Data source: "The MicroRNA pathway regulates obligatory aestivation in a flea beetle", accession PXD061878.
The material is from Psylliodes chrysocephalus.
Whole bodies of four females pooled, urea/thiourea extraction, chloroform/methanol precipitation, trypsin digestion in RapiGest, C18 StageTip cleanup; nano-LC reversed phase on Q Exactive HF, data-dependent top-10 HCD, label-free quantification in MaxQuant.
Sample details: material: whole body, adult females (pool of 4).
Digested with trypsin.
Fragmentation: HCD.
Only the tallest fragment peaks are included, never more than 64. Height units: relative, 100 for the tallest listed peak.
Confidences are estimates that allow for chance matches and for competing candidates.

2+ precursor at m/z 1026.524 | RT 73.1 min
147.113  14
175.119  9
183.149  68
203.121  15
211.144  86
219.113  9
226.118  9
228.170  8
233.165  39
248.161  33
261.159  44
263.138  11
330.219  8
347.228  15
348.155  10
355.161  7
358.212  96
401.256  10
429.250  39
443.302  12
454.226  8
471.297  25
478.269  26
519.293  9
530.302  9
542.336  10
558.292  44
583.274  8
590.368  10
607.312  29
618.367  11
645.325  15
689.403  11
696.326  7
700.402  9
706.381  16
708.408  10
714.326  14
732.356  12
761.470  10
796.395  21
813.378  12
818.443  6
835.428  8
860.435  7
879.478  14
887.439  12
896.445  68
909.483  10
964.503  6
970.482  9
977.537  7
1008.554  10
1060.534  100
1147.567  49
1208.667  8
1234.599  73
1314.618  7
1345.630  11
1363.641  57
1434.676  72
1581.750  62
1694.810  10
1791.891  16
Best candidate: LFPLFAESSPQEVEMVTK
Confidence: very strong
Alternative assignments: none in contention
Monoisotopic mass: 2051.0285 Da
Matched intensity: 82%
Bond coverage: 15 of 17
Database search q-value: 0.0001
Source protein: Carboxylic ester hydrolase (PSYICH_LOCUS3171, A0A9P0CPX3)
Residues: 473-490
Species: Psylliodes chrysocephalus
Observed mass: 2051.033 Da
Fragment matches:
147.113  14 y1
175.119  9 none
183.149  68 int. PL-28
203.121  15 none
211.144  86 int. PL
219.113  9 int. FA
226.118  9 int. PQ
228.170  8 none
233.165  39 a2
248.161  33 y2
261.159  44 b2
263.138  11 none
330.219  8 a3
347.228  15 y3
348.155  10 int. FAE
355.161  7 int. PQE
358.212  96 b3
401.256  10 none
429.250  39 int. PLFA
443.302  12 a4
454.226  8 int. PQEV
471.297  25 b4
478.269  26 y4
519.293  9 none
530.302  9 none
542.336  10 none
558.292  44 int. PLFAE
583.274  8 int. PQEVE
590.368  10 a5
607.312  29 y5
618.367  11 b5
645.325  15 int. PLFAES
689.403  11 b6
696.326  7 none
700.402  9 none
706.381  16 y6
708.408  10 none
714.326  14 none
732.356  12 none
761.470  10 none
796.395  21 none
813.378  12 none
818.443  6 b7
835.428  8 y7
860.435  7 none
879.478  14 none
887.439  12 y16-18^2+
896.445  68 y16^2+
909.483  10 none
964.503  6 none
970.482  9 none
977.537  7 none
1008.554  10 none
1060.534  100 y9
1147.567  49 y10
1208.667  8 none
1234.599  73 y11
1314.618  7 none
1345.630  11 y12-18
1363.641  57 y12
1434.676  72 y13
1581.750  62 y14
1694.810  10 none
1791.891  16 y16